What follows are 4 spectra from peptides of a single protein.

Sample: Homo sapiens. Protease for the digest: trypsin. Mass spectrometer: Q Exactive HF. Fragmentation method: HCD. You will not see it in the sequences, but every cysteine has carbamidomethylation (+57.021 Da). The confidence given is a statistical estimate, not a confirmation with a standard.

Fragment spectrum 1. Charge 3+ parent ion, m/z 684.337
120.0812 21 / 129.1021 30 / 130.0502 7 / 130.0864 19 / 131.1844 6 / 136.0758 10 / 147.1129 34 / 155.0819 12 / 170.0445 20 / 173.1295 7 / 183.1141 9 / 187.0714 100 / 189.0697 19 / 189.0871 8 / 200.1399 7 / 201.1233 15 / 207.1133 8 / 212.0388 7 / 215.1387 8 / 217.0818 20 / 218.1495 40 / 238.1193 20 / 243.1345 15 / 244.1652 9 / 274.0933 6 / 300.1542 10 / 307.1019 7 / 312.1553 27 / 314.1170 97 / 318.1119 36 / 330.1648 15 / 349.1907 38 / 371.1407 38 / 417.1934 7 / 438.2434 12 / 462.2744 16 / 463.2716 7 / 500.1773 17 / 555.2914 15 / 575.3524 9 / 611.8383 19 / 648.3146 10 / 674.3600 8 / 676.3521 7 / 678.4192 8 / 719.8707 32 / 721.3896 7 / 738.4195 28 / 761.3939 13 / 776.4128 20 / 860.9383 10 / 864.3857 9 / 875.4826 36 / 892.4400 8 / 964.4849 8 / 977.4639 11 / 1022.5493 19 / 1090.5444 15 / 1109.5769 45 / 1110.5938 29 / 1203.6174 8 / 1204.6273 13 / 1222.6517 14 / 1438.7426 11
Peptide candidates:
* (-17.03)-QAMGELSELSFHYLIMAK, 0.99
Fragment annotation: 187.0714 -> internal GE | 314.1170 -> b3 | 1109.5769 -> y9 | 218.1495 -> y2 | 371.1407 -> b4 | 349.1907 -> y3 | 318.1119 -> internal MGE | 875.4826 -> y7 | 147.1129 -> y1 | 719.8707 -> y12^2 | 129.1021 -> y1-H2O | 738.4195 -> y6 | 312.1553 -> internal ELS-H2O | 120.0812 -> Imm-F | 217.0818 -> internal SE | 776.4128 -> y13^2 | 189.0697 -> internal MG | 611.8383 -> y10^2 | 130.0864 -> y1-NH3 | 1022.5493 -> y8 | 500.1773 -> b5 | 462.2744 -> y4 | 243.1345 -> internal EL | 330.1648 -> internal ELS | 201.1233 -> y2-NH3 | 555.2914 -> y9^2 | 1222.6517 -> y10 | 155.0819 -> a2 | 438.2434 -> y7^2 | 1438.7426 -> y12 | 860.9383 -> y15-NH3^2 | 136.0758 -> Imm-Y | 300.1542 -> internal GEL | 575.3524 -> y5 | 215.1387 -> internal EL-CO | 189.0871 -> internal SE-CO | 721.3896 -> y6-NH3 | 676.3521 -> y11^2 | 200.1399 -> y2-H2O

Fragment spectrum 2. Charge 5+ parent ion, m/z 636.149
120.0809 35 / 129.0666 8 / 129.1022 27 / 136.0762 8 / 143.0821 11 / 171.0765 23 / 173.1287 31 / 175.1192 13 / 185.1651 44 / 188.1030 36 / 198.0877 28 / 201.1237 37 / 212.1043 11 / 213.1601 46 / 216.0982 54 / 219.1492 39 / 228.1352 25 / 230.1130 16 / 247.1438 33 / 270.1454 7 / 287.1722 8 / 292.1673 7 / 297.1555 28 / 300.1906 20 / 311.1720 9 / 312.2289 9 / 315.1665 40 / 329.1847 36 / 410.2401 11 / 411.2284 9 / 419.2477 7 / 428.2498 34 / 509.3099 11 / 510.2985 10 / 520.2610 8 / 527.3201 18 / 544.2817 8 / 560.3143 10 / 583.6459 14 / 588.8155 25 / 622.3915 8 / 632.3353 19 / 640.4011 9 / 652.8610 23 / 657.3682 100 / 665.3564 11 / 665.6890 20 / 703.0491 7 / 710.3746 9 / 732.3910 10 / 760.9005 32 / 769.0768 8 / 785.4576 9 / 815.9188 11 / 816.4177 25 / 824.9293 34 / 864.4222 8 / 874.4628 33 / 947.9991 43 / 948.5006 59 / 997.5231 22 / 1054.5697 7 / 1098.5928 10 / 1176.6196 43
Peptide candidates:
* NTVLVLNTQSLVFVQTDKPMYKPGQTVR, 0.99
Fragment annotation: 657.3682 -> y6 | 948.5006 -> y16^2+i | 216.0982 -> b2 | 213.1601 -> internal VL | 185.1651 -> internal VL-CO | 947.9991 -> y16^2 | 1176.6196 -> y10 | 315.1665 -> b3 | 219.1492 -> internal VF-CO | 201.1237 -> internal TV | 329.1847 -> y6^2 | 188.1030 -> a2 | 120.0809 -> Imm-F | 428.2498 -> b4 | 824.9293 -> y14^2 | 874.4628 -> y15^2 | 247.1438 -> internal VF | 760.9005 -> y13^2 | 173.1287 -> internal TV-CO | 297.1555 -> b3-H2O | 198.0877 -> b2-H2O | 816.4177 -> y14-NH3^2 | 588.8155 -> y10^2 | 228.1352 -> internal LN | 652.8610 -> y11^2 | 997.5231 -> y17^2 | 665.6890 -> y17^3+i | 300.1906 -> internal SLV | 632.3353 -> y16^3 | 527.3201 -> b5 | 230.1130 -> internal TQ | 175.1192 -> y1 | 665.3564 -> y17^3 | 509.3099 -> b5-H2O | 410.2401 -> b4-H2O | 815.9188 -> y14-H2O^2 | 212.1043 -> internal TQ-H2O | 560.3143 -> y5 | 510.2985 -> b5-NH3 | 312.2289 -> internal VLV | 785.4576 -> y7 | 640.4011 -> b6 | 710.3746 -> y12^2 | 411.2284 -> b4-NH3 | 136.0762 -> Imm-Y | 520.2610 -> internal KPMY | 287.1722 -> a3 | 622.3915 -> b6-H2O | 703.0491 -> y18^3 | 292.1673 -> internal YK

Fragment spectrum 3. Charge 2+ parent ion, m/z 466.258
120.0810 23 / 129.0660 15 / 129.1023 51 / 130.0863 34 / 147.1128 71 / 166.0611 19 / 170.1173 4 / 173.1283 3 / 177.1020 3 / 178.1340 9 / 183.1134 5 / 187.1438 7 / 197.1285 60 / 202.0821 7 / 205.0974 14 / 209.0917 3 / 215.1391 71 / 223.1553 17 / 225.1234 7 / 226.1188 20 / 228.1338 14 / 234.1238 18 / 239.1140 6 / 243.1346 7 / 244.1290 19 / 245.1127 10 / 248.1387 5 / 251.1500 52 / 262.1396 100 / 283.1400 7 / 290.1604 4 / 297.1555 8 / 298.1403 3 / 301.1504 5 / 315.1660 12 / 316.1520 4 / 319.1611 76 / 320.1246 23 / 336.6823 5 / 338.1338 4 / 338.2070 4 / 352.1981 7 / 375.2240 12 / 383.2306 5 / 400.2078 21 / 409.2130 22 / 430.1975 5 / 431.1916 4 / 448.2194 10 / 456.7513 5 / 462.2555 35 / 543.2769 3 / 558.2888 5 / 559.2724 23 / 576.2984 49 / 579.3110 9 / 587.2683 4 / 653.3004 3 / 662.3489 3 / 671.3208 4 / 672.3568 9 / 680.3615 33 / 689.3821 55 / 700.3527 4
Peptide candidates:
* EILNSLDK, 0.99
Fragment annotation: 262.1396 -> y2 | 147.1128 -> y1 | 215.1391 -> a2 | 689.3821 -> y6 | 129.1023 -> y1-H2O | 576.2984 -> y5 | 462.2555 -> y4 | 130.0863 -> y1-NH3 | 559.2724 -> y5-NH3 | 244.1290 -> y2-H2O | 228.1338 -> internal LN | 375.2240 -> y3 | 315.1660 -> internal LNS | 245.1127 -> y2-NH3 | 672.3568 -> y6-NH3 | 297.1555 -> internal LNS-H2O | 243.1346 -> b2 | 202.0821 -> internal NS | 225.1234 -> b2-H2O | 558.2888 -> y5-H2O | 336.6823 -> y6-NH3^2 | 338.2070 -> b3-H2O | 316.1520 -> internal SLD | 298.1403 -> internal SLD-H2O

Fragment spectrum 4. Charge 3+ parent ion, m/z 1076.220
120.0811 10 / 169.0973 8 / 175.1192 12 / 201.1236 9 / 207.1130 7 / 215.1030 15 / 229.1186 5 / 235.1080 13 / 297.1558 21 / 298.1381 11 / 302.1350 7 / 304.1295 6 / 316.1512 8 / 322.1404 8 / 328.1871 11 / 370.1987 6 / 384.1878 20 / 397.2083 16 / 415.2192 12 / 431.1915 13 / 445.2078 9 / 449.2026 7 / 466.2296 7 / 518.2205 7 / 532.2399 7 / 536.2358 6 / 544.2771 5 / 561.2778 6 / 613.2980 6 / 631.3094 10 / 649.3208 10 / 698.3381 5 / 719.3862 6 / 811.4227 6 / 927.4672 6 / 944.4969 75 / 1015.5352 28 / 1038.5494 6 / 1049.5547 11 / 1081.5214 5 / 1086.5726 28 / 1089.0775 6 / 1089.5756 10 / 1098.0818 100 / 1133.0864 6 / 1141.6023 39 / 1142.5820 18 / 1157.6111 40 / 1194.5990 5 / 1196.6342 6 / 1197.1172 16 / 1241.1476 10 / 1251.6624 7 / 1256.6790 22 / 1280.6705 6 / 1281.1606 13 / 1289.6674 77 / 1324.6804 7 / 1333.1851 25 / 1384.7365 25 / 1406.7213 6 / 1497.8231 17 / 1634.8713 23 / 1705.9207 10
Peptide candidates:
* VDLSFSPAQSPPASHAHLQVAAAPQSLCALR, 0.99
Fragment annotation: 1098.0818 -> y21^2 | 1289.6674 -> y25^2 | 944.4969 -> y8 | 1157.6111 -> y11 | 1141.6023 -> y22^2 | 1015.5352 -> y9 | 1086.5726 -> y10 | 1333.1851 -> y26^2 | 1384.7365 -> y13 | 1634.8713 -> y15 | 1256.6790 -> y12 | 297.1558 -> internal PAQ | 384.1878 -> internal SPAQ | 1497.8231 -> y14 | 397.2083 -> b4-H2O | 1197.1172 -> y23-NH3^2 | 215.1030 -> b2 | 235.1080 -> internal SF | 1281.1606 -> y25-NH3^2 | 175.1192 -> y1 | 415.2192 -> b4 | 328.1871 -> b3 | 1049.5547 -> y20^2 | 298.1381 -> internal DLS-H2O | 649.3208 -> b6 | 1089.5756 -> y21-NH3^2 | 120.0811 -> Imm-F | 1705.9207 -> y16 | 631.3094 -> b6-H2O | 1241.1476 -> y24^2 | 201.1236 -> internal LS | 316.1512 -> internal DLS | 169.0973 -> internal PA | 322.1404 -> internal SFS | 207.1130 -> internal SF-CO | 1324.6804 -> y26-NH3^2 | 1089.0775 -> y21-H2O^2 | 304.1295 -> internal SFS-H2O | 1280.6705 -> y25-H2O^2 | 719.3862 -> y6 | 561.2778 -> internal PPASHA | 1406.7213 -> y27^2 | 544.2771 -> b5-H2O | 229.1186 -> internal DL

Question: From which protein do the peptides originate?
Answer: Pregnancy zone protein (PZP, P20742).

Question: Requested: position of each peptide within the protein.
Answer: NTVLVLNTQSLVFVQTDKPMYKPGQTVR (117-144), QAMGELSELSFHYLIMAK (481-498), VDLSFSPAQSPPASHAHLQVAAAPQSLCALR (564-594), EILNSLDK (1171-1178).

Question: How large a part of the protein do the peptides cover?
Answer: Residue count: 85 covered of 1482 total (6%).